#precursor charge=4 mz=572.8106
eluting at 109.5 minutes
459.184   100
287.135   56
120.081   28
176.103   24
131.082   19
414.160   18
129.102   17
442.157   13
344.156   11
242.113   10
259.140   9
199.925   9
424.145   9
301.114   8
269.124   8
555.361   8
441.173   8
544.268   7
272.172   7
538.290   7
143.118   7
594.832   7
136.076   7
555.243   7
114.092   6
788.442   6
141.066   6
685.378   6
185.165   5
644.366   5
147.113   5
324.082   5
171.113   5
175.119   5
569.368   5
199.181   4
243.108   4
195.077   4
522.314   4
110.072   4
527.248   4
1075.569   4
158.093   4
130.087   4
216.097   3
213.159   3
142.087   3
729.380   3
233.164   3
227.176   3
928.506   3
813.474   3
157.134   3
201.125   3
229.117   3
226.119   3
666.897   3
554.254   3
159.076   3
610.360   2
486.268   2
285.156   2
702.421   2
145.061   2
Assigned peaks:
- 120.081: immonium F
- 272.172: y2
- 538.290: y8^2
- 143.118: a2
- 594.832: y9^2
- 136.076: immonium Y
- 685.378: y5
- 644.366: y10^2
- 171.113: b2
- 175.119: y1
- 522.314: y4
- 110.072: immonium H
- 1075.569: y8
- 158.093: y1-NH3
- 928.506: y7
- 813.474: y6
Rank 1: IGLNGIDNGFVIFDKYHIPR
Confidence: 0.99
Calculated mass: 2287.2113 Da | Mass error: +0.9 ppm | Matched intensity: 19% | Bonds covered: 10 of 19 | Protein match: Acyl-CoA oxidase (GEV33_007550, A0A8J6LIQ6) | Residues: 241-260 | Species: Tenebrio molitor | Observed mass: 2287.213 Da | Residues the ladder does not order: I1-G2, L3-F10, H17-I18

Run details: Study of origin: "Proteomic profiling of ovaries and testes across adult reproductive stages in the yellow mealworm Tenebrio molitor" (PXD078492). Biological source: Tenebrio molitor. The sample: material: ovary; time: 1 days post-eclosion. The peptides come from proteins digested with trypsin. MS/MS on Q Exactive HF, fragmentation by HCD.